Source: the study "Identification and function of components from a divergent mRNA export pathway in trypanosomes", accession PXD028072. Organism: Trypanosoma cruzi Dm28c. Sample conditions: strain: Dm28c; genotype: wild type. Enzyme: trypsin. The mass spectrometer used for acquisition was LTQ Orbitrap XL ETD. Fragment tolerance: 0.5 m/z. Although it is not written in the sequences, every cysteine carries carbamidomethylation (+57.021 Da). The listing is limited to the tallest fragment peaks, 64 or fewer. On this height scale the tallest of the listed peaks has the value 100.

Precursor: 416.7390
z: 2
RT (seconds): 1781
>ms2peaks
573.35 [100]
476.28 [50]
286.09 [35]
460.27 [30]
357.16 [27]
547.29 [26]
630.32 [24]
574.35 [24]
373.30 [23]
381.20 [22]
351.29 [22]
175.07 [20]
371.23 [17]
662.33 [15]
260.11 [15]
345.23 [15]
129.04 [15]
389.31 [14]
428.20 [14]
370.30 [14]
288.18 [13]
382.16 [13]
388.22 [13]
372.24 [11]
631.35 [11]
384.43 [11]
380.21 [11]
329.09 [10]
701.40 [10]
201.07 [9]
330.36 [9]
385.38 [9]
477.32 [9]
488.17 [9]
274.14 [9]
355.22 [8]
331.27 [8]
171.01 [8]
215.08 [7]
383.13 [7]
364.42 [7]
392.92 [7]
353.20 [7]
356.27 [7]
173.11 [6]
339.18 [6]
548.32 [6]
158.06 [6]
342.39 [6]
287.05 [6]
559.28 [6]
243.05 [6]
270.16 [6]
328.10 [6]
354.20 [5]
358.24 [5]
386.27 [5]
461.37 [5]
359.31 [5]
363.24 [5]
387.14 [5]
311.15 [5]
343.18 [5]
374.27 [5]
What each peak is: 175.07 = y1 +R, 274.14 = y2 +V, 460.27 = y4 +DA, 573.35 = y5 +L, 701.40 = y6 +K, 351.29 = y6 2+, 260.11 = b2 +MK, 373.30 = b3 +L, 488.17 = b4 +D, 559.28 = b5 +A, 158.06 = y1-NH3, 243.05 = b2-NH3, 355.22 = b3-H2O, 345.23 = y3 or a3, 374.27 = b3 isotope, 461.37 = y4 isotope, 574.35 = y5 isotope
Likeliest peptide: MKLDAVR
P(correct): 99%
Other contenders: n/a
Formula: C35H65N11O10S
Theoretical neutral mass: 831.4637 Da
Explained intensity: 37%
Backbone bonds with an ion: 6 of 6
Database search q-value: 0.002
Protein match: Uncharacterized protein (TCDM_05339, V5AZ24)
Protein positions: 214-220
Protein's organism: Trypanosoma cruzi
Residues whose order the peaks leave open: none